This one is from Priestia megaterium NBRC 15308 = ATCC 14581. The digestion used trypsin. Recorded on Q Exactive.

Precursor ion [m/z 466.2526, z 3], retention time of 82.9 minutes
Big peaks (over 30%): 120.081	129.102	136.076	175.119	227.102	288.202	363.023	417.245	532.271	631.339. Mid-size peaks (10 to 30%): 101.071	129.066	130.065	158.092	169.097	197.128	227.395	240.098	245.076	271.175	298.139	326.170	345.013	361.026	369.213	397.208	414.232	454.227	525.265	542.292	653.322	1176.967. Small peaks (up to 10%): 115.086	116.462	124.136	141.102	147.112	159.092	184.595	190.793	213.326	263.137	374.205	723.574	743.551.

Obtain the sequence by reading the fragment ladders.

Precursor (3+) at m/z 466.2526: neutral mass 1395.736 Da.

y ions read from the C-terminal end; the starting point is water plus a proton (19.018):
y1 175.119: +156.101 = R
y2 288.202: +113.083 = L/I
y3 417.245: +129.043 = E
y4 532.271: +115.026 = D
y5 631.339: +99.068 = V
MH+ - last y ion: 765.40 = an unresolved gap

b series read N-terminus first; origin at a proton (1.007):
b2 169.097: +168.090 = possibly A + P
b3 298.139: +129.042 = E
b4 397.208: +99.069 = V
b5 525.265: +128.057 = Q
b6 653.322: +128.057 = Q

Across the two ladders, b 653.322 to the complement of y 631.339: 113.09 = L/I

Combined: {168.090}EVQQLVDELR. These steps give only the mass of each gap. I and L are not distinguished.

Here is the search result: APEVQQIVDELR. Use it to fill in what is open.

AP accounts for the 168.090 gap (calc. 168.090).
Peptide mass: 1395.736 Da (calculated).

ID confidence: almost certain, 99%
Annotation: Imm-Q (101.071) | a2 (141.102) | y1-NH3 (158.092) | b2 (169.097) | y1 (175.119) | int. PE (227.102) | int. DE (245.076) | y2-NH3 (271.175) | y2 (288.202) | b3 (298.139) | int. PEV (326.170) | a4 (369.213) | b4 (397.208) | y3 (417.245) | int. PEVQ (454.227) | b5 (525.265) | y4 (532.271) | y5 (631.339) | b6 (653.322)